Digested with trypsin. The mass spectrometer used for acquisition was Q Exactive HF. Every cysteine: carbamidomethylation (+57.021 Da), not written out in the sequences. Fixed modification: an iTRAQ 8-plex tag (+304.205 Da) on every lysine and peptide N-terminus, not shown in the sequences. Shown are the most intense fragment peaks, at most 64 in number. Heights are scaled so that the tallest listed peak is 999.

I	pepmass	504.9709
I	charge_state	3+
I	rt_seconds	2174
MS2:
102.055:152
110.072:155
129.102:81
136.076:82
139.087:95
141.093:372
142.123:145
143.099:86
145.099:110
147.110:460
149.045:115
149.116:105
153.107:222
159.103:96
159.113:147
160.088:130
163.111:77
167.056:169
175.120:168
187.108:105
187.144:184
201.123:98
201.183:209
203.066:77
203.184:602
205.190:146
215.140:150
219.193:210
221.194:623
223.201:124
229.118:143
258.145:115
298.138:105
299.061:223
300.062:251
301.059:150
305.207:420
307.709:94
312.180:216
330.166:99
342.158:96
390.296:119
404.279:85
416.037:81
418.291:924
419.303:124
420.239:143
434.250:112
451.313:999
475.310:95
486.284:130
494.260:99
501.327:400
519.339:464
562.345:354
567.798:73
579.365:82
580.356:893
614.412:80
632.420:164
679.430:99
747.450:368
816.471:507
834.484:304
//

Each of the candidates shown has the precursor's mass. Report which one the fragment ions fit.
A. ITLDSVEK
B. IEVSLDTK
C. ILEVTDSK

ITLDSVEK, listed as A.

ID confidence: very high
Interpreted peaks:
102.055	imm(E)
201.123	internal-LD-CO
203.066	internal-DS
229.118	internal-LD
330.166	internal-TLD
390.296	a1
418.291	b1
451.313	y1
501.327	b2-H2O
519.339	b2
562.345	y2-H2O
580.356	y2
614.412	b3-H2O
632.420	b3
679.430	y3
747.450	b4
816.471	b5-H2O
834.484	b5